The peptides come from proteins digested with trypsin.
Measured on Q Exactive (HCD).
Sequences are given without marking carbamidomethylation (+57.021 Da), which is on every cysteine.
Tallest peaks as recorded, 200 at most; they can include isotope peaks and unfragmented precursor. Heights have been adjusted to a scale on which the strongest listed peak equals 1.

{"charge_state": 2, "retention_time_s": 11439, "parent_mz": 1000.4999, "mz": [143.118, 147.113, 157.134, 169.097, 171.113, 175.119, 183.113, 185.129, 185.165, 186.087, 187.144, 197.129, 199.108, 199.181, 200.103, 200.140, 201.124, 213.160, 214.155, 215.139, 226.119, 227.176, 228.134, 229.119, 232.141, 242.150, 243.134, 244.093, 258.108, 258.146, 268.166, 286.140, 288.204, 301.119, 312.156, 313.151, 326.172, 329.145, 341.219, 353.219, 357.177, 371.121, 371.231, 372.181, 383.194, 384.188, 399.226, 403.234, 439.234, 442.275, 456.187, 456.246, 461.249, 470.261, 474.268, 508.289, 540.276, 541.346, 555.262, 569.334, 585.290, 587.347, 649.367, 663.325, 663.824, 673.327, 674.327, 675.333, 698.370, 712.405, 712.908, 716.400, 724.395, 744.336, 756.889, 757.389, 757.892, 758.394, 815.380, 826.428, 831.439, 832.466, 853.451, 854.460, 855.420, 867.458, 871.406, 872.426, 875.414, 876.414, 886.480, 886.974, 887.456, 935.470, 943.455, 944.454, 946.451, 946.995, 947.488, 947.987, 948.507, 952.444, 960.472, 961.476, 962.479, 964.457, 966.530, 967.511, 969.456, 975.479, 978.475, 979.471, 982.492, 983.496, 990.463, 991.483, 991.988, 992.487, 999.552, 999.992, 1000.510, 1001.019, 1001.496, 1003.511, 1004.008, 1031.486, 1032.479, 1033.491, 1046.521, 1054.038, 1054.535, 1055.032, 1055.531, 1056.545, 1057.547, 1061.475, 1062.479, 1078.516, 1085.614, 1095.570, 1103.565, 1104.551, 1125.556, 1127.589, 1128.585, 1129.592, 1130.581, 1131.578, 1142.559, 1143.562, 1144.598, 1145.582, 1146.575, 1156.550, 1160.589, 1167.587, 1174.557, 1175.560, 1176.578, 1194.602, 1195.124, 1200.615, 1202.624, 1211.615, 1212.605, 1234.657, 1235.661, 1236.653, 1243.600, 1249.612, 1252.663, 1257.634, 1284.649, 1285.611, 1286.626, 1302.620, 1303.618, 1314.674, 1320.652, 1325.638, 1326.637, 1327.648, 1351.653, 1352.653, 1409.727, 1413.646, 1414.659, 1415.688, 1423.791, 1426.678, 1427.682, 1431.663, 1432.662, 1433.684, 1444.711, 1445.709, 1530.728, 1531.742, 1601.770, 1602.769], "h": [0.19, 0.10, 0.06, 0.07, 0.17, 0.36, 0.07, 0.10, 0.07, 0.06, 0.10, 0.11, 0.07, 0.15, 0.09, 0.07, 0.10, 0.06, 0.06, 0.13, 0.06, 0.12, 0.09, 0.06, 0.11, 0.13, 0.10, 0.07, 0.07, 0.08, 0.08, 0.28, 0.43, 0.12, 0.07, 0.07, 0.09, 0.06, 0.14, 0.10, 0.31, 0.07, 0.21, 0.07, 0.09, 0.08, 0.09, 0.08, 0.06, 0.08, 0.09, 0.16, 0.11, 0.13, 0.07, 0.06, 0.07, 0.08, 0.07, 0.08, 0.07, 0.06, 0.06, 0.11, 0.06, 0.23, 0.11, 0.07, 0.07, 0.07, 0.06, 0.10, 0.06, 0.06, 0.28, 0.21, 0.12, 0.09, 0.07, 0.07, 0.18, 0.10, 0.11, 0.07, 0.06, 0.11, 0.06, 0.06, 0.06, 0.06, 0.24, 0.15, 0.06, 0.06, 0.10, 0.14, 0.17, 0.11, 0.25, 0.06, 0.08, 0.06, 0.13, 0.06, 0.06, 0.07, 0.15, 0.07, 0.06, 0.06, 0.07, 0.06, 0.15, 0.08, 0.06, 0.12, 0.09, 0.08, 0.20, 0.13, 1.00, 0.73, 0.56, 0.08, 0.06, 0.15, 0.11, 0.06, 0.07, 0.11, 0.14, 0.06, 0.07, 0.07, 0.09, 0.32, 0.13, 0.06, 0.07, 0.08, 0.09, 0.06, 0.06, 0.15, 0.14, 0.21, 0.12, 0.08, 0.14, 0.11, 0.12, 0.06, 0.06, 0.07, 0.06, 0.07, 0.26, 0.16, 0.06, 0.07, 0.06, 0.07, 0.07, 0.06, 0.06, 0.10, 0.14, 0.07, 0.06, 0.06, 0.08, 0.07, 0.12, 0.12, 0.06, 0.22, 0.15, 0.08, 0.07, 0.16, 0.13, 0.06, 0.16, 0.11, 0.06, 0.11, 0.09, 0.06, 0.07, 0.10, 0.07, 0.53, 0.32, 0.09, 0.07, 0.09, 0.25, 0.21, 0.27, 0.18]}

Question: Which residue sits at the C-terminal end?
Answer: Arginine [R].

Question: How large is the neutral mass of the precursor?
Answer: Subtract 1.00728 from the m/z and multiply the result by 2: 1998.985 Da.

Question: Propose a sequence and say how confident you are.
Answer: LN(+0.98)GIAVEQLDDDELADLR
Reliability: fairly confident, 85%
Not ruled out: none found

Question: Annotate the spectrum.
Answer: 175.119 y(1); 201.124 a(2); 229.119 b(2); 242.150 GIA internal; 258.146 a(3); 286.140 b(3); 288.204 y(2); 341.219 GIAV internal; 357.177 VEQ internal; 371.231 a(4); 399.226 b(4); 403.234 y(3); 470.261 b(5); 474.268 y(4); 569.334 b(6); 587.347 y(5); 698.370 b(7); 716.400 y(6); 826.428 b(8); 946.451 y(8); 991.483 precursor-H2O^2; 991.988 precursor-H2O^2 isotope; 992.487 precursor-H2O^2 2nd isotope; 1061.475 y(9); 1062.479 y(9) isotope; 1156.550 y(10)-H2O; 1174.557 y(10); 1175.560 y(10) isotope; 1302.620 y(11); 1303.618 y(11) isotope; 1413.646 b(13); 1414.659 b(13) isotope; 1431.663 y(12); 1432.662 y(12) isotope; 1530.728 y(13); 1531.742 y(13) isotope; 1601.770 y(14); 1602.769 y(14) isotope

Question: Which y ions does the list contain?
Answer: y1, y2, y3, y4, y5, y6, y8, y9, y10, y11, y12, y13 and y14.